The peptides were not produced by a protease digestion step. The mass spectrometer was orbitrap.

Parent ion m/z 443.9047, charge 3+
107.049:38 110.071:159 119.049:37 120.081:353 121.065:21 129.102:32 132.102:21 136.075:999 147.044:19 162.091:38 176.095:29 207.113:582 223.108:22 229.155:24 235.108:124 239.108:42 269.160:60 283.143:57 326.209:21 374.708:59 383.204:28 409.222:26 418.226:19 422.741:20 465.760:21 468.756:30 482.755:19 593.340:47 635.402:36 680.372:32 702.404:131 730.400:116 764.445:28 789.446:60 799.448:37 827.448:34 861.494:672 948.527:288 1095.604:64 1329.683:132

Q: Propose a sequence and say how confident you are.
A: AYFSPERPLHL [0.99]

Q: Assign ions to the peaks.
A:
132.102 y1
269.160 y2
635.402 y5
764.445 y6
861.494 y7
948.527 y8
1095.604 y9
235.108 b2
422.741 y7-NH3++
465.760 y8-H2O++
207.113 a2
383.204 internal-PER
593.340 internal-PERPL
730.400 internal-PERPLH
110.071 immonium H
120.081 immonium F
136.075 immonium Y

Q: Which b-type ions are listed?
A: b2.

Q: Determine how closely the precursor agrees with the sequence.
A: That is an error of +3.4 ppm, since the calculated m/z is 443.9032.